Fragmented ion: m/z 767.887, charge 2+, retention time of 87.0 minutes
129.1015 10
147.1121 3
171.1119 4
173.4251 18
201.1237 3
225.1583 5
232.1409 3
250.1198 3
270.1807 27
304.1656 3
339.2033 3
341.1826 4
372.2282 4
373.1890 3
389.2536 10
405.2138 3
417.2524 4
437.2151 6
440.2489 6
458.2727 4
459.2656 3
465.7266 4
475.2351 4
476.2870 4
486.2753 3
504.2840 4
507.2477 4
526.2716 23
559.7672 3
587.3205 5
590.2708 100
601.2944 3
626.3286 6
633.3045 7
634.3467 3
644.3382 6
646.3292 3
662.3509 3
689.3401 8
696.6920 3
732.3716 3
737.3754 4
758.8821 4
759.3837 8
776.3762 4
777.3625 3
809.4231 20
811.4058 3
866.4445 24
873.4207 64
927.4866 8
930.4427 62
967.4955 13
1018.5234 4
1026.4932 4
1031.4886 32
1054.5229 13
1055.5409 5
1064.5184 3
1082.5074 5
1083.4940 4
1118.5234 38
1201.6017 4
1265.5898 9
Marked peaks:
232.14  y2 +GR
590.27  y5 +PNM[+15.9949]
689.34  y6 +V
776.38  y7 +S
873.42  y8 +P
437.22  y8^2
930.44  y9 +G
465.73  y9^2
1031.49  y10 +T
1118.52  y11 +S
559.77  y11^2
1265.59  y12 +F
633.30  y12^2
171.11  b2 +LG
270.18  b3 +V
417.25  b4 +F
504.28  b5 +S
662.35  b7 +TG
526.27  y5-CH4SO
809.42  y8-CH4SO
405.21  y8-CH4SO^2
866.44  y9-CH4SO
967.50  y10-CH4SO
507.25  y10-H2O^2
1054.52  y11-CH4SO
1201.60  y12-CH4SO
486.28  b5-H2O
587.32  b6-H2O
644.34  b7-H2O
927.49  b10-H2O
389.25  a4
476.29  a5
758.88  parent-H2O^2
759.38  parent-NH3^2
304.17  int. GVF
341.18  int. GPSV
Candidate: LGVFSTGPSVPNM[+15.9949]GR (99%)
Mods: oxidation on M13 | Molecular formula: C66H107N19O21S | Share of listed intensity explained: 82% | Bond coverage: 10 of 14 | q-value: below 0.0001 | Residues whose order the peaks leave open: L1-G2, P11-M13, G14-R15

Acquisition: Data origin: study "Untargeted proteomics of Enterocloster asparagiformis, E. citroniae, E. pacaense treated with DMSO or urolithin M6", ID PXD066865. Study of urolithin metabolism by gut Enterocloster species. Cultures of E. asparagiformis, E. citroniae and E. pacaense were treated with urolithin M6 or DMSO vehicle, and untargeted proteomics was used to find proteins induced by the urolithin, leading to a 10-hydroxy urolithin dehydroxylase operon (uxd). The sample: material: cell lysate; treatment: vehicle (DMSO); time: 4 h. Peptides were produced with trypsin as the protease. Measured on Orbitrap Fusion.